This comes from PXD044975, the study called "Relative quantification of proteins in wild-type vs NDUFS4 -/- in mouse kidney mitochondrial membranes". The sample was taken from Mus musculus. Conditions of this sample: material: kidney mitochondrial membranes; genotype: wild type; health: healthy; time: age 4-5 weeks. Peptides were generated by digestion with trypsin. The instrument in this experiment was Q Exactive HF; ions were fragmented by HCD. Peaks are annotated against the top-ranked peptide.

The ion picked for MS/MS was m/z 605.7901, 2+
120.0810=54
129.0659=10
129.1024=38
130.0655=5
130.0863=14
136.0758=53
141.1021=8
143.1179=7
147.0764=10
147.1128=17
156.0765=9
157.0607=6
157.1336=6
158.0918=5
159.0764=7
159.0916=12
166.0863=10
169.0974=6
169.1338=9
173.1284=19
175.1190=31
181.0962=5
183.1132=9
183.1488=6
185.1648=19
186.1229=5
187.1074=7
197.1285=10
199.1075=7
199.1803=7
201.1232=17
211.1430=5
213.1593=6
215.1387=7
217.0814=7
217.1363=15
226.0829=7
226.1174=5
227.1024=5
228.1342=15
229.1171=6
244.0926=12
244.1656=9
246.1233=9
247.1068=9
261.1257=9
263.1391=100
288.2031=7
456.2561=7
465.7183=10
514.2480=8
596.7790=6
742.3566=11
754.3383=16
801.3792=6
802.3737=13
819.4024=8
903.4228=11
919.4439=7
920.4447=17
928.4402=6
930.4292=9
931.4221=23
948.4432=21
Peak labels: 166.0863 is y1 +F; 263.1391 is y2 +P; 919.4439 is y7; 819.4024 is b6; 948.4432 is b7 +E; 802.3737 is b6-NH3; 930.4292 is b7-H2O; 931.4221 is b7-NH3; 465.7183 is b7-H2O 2+; 514.2480 is b8-H2O 2+; 920.4447 is a7; 120.0810 is immonium F; 136.0758 is immonium Y
Likeliest peptide: QYLREEEPF (0.98)
Precursor mass error: -0.8 ppm
Matched intensity: 40%
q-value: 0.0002
Taxon: Mus musculus
Termini: one end was not made by the enzyme